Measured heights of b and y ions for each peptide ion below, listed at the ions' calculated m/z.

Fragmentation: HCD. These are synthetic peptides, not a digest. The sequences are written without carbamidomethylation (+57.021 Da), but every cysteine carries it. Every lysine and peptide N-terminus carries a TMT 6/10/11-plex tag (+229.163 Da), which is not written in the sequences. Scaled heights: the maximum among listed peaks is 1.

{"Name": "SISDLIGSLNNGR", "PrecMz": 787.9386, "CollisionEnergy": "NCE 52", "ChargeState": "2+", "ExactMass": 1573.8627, "data": [[632.3453,1.00,"b4"],[317.2022,0.66,"b1"],[175.1190,0.38,"y1"],[745.4293,0.18,"b5"],[430.2863,0.17,"b2"],[232.1404,0.14,"y2"],[517.3184,0.10,"b3"],[346.1833,0.08,"y3"],[460.2263,0.06,"y4"],[573.3104,0.03,"y5"],[943.5320,0.03,"y9"],[858.5134,0.02,"b6"],[915.5349,0.02,"b7"],[660.3423,0.01,"y6"]]}

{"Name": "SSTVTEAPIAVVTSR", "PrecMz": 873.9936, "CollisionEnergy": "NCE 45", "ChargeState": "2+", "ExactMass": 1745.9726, "data": [[505.2820,1.00,"b3"],[175.1190,0.93,"y1"],[905.4777,0.81,"b7"],[834.4406,0.77,"b6"],[604.3503,0.72,"b4"],[404.2343,0.69,"b2"],[317.2022,0.68,"b1"],[705.3980,0.48,"b5"],[262.1510,0.28,"y2"],[363.1987,0.23,"y3"],[462.2671,0.21,"y4"],[913.5466,0.19,"y9"],[842.5094,0.17,"y8"],[632.3726,0.12,"y6"],[561.3355,0.10,"y5"],[1143.6368,0.06,"y11"],[1042.5891,0.04,"y10"],[1115.6146,0.04,"b9"],[745.4567,0.03,"y7"],[1002.5305,0.03,"b8"],[1242.7052,0.03,"y12"],[1186.6517,0.02,"b10"],[1343.7529,0.01,"y13"],[1430.7849,0.01,"y14"]]}

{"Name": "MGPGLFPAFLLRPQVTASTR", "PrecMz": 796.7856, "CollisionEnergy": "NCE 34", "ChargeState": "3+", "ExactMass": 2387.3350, "data": [[1014.5731,1.00,"y19^2+"],[859.4632,0.70,"y8"],[986.0624,0.60,"y18^2+"],[832.4589,0.53,"b6"],[361.2107,0.49,"b1"],[685.3904,0.40,"b5"],[175.1190,0.39,"y1"],[765.4468,0.39,"b12^2+"],[418.2321,0.35,"b2"],[1015.5643,0.33,"y9"],[778.9490,0.26,"y14^2+"],[1107.6190,0.25,"b19^2+"],[1000.5488,0.18,"b8"],[852.4832,0.14,"y15^2+"],[1147.6172,0.14,"b9"],[572.3064,0.12,"b4"],[1013.5791,0.12,"b17^2+"],[430.2352,0.11,"y8^2+"],[909.0253,0.09,"y16^2+"],[978.0605,0.09,"b16^2+"],[1057.0951,0.09,"b18^2+"],[937.5359,0.07,"y17^2+"],[535.2834,0.05,"y5"],[927.5367,0.05,"b15^2+"]]}

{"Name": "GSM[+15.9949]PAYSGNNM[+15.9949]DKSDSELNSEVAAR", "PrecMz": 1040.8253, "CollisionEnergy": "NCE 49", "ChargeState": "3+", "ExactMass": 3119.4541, "data": [[374.2237,1.00,"b2"],[175.1190,0.74,"y1"],[1075.5378,0.51,"y10"],[287.1917,0.49,"b1"],[416.2616,0.42,"y4"],[859.4632,0.22,"y8"],[521.2591,0.21,"b3"],[317.1932,0.18,"y3"],[632.3362,0.15,"y6"],[246.1561,0.14,"y2"],[545.3042,0.10,"y5"],[746.3792,0.10,"y7"],[988.5058,0.09,"y9"],[875.4445,0.08,"y14^2+"],[1190.5648,0.08,"y11"],[1277.5968,0.07,"y12"],[689.3490,0.05,"b5"],[817.9310,0.03,"y13^2+"],[159.1002,0.01,"y3^2+"]]}

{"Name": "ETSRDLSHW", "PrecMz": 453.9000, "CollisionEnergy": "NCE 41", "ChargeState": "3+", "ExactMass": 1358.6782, "data": [[409.7139,1.00,"b5^2+"],[359.2128,0.21,"b1"],[460.2605,0.16,"b2"],[509.7720,0.16,"b7^2+"],[547.2925,0.15,"b3"],[205.0972,0.13,"y1"],[352.2004,0.13,"b4^2+"],[818.4205,0.13,"b5"],[466.2560,0.10,"b6^2+"],[342.1561,0.07,"y2"],[1018.5367,0.06,"b7"],[900.4323,0.03,"y7"],[931.5046,0.03,"b6"]]}

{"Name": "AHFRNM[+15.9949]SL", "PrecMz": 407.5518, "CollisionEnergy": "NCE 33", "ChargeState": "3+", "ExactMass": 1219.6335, "data": [[428.2430,1.00,"b5^2+"],[501.7607,0.44,"b6^2+"],[132.1019,0.31,"y1"],[219.6367,0.26,"b2^2+"],[301.2073,0.25,"b1"],[438.2662,0.25,"b2"],[371.2215,0.22,"b4^2+"],[110.0706,0.21,"Imm-H"],[219.1339,0.13,"y2"],[545.2767,0.11,"b7^2+"],[783.3818,0.06,"y6"]]}

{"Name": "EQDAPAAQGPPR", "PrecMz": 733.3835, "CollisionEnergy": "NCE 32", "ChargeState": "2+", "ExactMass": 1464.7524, "data": [[602.2983,1.00,"b3"],[864.4686,0.90,"y9"],[673.3354,0.28,"b4"],[359.2128,0.25,"b1"],[793.4315,0.25,"y8"],[1097.5425,0.16,"b9"],[1107.5542,0.16,"y11"],[1040.5210,0.13,"b8"],[487.2714,0.10,"b2"],[912.4624,0.10,"b7"],[979.4955,0.10,"y10"],[369.2245,0.08,"y3"],[426.2459,0.08,"y4"],[841.4253,0.08,"b6"],[175.1190,0.04,"y1"],[554.3045,0.04,"y5"],[625.3416,0.03,"y6"],[1291.6479,0.03,"b11"],[696.3787,0.02,"y7"],[770.3882,0.02,"b5"],[272.1717,0.01,"y2"]]}

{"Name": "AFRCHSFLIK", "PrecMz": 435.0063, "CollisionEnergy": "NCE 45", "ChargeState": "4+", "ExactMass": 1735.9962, "data": [[376.2757,1.00,"y1"],[489.3598,0.41,"y2"],[302.6920,0.22,"b3^2+"],[451.2368,0.22,"b5^2+"],[494.7529,0.16,"b6^2+"],[301.2073,0.13,"b1"],[382.7074,0.13,"b4^2+"],[448.2757,0.10,"b2"],[602.4438,0.06,"y3"],[764.4075,0.06,"b4"],[330.1710,0.04,"b6^3+"],[604.3768,0.04,"b3"],[568.2870,0.02,"b7^2+"],[301.1603,0.01,"b5^3+"],[988.4984,0.01,"b6"]]}

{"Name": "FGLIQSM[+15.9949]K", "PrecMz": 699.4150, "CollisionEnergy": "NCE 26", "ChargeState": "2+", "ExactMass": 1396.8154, "data": [[547.3442,1.00,"b3"],[660.4282,0.92,"b4"],[377.2386,0.78,"b1"],[738.4017,0.75,"y4"],[788.4868,0.56,"b5"],[851.4858,0.55,"y5"],[1021.5913,0.54,"y7"],[610.3431,0.43,"y3"],[376.2757,0.42,"y1"],[434.2601,0.29,"b2"],[875.5188,0.21,"b6"],[523.3112,0.13,"y2"]]}

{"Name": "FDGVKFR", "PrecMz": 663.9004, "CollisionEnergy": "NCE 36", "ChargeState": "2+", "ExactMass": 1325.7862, "data": [[835.5352,1.00,"y5"],[418.2712,0.97,"y5^2+"],[492.2656,0.69,"b2"],[175.1190,0.28,"y1"],[950.5621,0.22,"y6"],[576.8445,0.16,"b6^2+"],[377.2386,0.15,"b1"],[679.4453,0.14,"y3"],[648.3555,0.10,"b4"],[503.3103,0.08,"b5^2+"],[549.2870,0.08,"b3"],[1005.6133,0.08,"b5"],[322.1874,0.06,"y2"],[475.7847,0.06,"y6^2+"],[778.5137,0.03,"y4"]]}

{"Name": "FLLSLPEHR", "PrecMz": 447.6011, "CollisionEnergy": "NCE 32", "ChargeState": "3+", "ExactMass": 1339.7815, "data": [[538.2732,1.00,"y4"],[690.4388,0.63,"b4"],[490.3227,0.43,"b2"],[269.6403,0.41,"y4^2+"],[603.4067,0.36,"b3"],[312.1779,0.33,"y2"],[377.2386,0.16,"b1"],[175.1190,0.14,"y1"],[441.2205,0.14,"y3"],[738.3893,0.10,"y6"],[651.3573,0.05,"y5"],[803.5228,0.04,"b5"],[156.5926,0.01,"y2^2+"],[326.1823,0.01,"y5^2+"]]}

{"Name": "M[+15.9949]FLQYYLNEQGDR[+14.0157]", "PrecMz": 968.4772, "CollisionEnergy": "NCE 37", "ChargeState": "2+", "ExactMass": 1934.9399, "data": [[189.1346,1.00,"y1"],[489.2416,0.30,"y4"],[1171.5378,0.26,"y9"],[377.2056,0.22,"b1"],[1008.4745,0.20,"y8"],[1299.5964,0.19,"y10"],[928.4800,0.18,"b5"],[845.4112,0.16,"y7"],[1559.7489,0.15,"y12"],[732.3271,0.14,"y6"],[1412.6804,0.14,"y11"],[524.2740,0.12,"b2"],[765.4167,0.12,"b4"],[361.1830,0.10,"y3"],[618.2842,0.08,"y5"],[637.3581,0.08,"b3"],[1091.5433,0.05,"b6"],[304.1616,0.04,"y2"]]}

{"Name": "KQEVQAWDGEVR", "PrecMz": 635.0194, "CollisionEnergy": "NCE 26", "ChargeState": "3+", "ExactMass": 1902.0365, "data": [[722.4034,1.00,"b8^2+"],[815.4355,1.00,"b10^2+"],[274.1874,0.75,"y2"],[460.2514,0.50,"y4"]]}

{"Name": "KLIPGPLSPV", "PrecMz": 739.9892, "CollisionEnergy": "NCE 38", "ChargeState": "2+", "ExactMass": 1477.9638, "data": [[215.1390,1.00,"y2"],[813.5963,0.75,"b3"],[484.3389,0.61,"b5^2+"],[700.5121,0.47,"b2"],[589.4073,0.45,"b7^2+"],[632.9233,0.33,"b8^2+"],[587.4281,0.29,"b1"],[302.1711,0.20,"y3"],[967.6705,0.15,"b5"],[532.8652,0.11,"b6^2+"],[666.3821,0.09,"y7"],[1264.8394,0.07,"b8"],[1177.8073,0.06,"b7"],[512.3079,0.03,"y5"]]}